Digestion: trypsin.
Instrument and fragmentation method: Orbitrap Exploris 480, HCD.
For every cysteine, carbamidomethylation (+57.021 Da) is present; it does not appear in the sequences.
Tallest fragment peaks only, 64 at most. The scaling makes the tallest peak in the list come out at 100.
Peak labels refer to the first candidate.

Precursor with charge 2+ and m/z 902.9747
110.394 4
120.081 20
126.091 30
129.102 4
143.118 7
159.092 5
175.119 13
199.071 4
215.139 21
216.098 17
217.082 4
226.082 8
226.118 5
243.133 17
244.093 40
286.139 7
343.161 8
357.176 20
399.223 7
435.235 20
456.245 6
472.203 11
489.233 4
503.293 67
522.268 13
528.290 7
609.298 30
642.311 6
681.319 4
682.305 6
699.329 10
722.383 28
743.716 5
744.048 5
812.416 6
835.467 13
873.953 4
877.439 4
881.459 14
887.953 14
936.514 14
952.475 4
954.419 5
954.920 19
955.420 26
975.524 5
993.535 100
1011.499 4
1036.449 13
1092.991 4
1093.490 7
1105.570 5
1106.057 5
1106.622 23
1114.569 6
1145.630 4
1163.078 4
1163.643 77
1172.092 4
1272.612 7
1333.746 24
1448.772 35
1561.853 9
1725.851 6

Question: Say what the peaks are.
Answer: 175.12 [y(1) +R], 435.24 [y(3) +PY], 522.27 [y(4) +S], 609.30 [y(5) +S], 722.38 [y(6) +I], 835.47 [y(7) +I], 936.51 [y(8) +T], 993.54 [y(9) +G], 1106.62 [y(10) +I], 1163.64 [y(11) +G], 1333.75 [y(12) +K[Acetyl]], 1448.77 [y(13) +D], 1561.85 [y(14) +L], 244.09 [b(2) +NE], 357.18 [b(3) +L], 472.20 [b(4) +D], 642.31 [b(5) +K[Acetyl]], 699.33 [b(6) +G], 812.42 [b(7) +I], 975.52 [y(9)-H2O], 1145.63 [y(11)-H2O], 226.08 [b(2)-H2O], 681.32 [b(6)-H2O], 682.31 [b(6)-NH3], 952.48 [b(9)-H2O], 216.10 [a(2)], 215.14 [int(TI)], 243.13 [int(EL)], 286.14 [int(DK[Acetyl])], 343.16 [int(DK[Acetyl]G)], 399.22 [int(LDK[Acetyl])], 456.25 [int(LDK[Acetyl]G)], 126.09 [immonium K(ac)-NH3], 143.12 [immonium K(ac)]

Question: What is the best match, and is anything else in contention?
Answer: NELDK[Acetyl]GIGTIISSPYR - 90%